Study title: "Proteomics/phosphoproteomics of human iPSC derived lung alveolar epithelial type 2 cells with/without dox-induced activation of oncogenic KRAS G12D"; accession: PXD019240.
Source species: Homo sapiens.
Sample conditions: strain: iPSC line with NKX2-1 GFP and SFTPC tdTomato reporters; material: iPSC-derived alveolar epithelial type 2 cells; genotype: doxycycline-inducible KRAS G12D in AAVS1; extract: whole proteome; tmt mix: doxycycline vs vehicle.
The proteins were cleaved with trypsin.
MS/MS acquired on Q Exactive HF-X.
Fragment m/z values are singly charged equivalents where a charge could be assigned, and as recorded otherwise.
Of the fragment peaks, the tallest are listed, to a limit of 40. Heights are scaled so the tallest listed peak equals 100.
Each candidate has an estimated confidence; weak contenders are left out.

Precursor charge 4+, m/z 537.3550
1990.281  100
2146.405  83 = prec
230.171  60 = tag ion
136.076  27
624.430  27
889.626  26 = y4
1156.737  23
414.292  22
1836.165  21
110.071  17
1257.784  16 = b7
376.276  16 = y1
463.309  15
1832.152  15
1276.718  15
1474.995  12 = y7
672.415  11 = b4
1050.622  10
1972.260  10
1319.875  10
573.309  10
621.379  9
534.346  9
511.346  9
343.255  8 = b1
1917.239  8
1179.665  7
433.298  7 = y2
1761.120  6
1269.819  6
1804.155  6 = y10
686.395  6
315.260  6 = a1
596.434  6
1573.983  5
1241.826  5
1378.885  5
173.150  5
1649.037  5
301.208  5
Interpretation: (tmt)-LTLDK(tmt)LDVK(tmt)GK(tmt)
How sure: 0.99
Monoisotopic mass: 2145.3908 Da
Mass error: +0.0 ppm
Explained intensity: 37%
Bonds covered: 5 of 10
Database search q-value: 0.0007
Protein match: Phosphoglycerate kinase 1 (PGK1, P00558)
Residues: 7-17
Species: Homo sapiens
Measured neutral mass: 2145.391 Da
Residues whose order the peaks leave open: T2-D4, K5-D7, V8-K9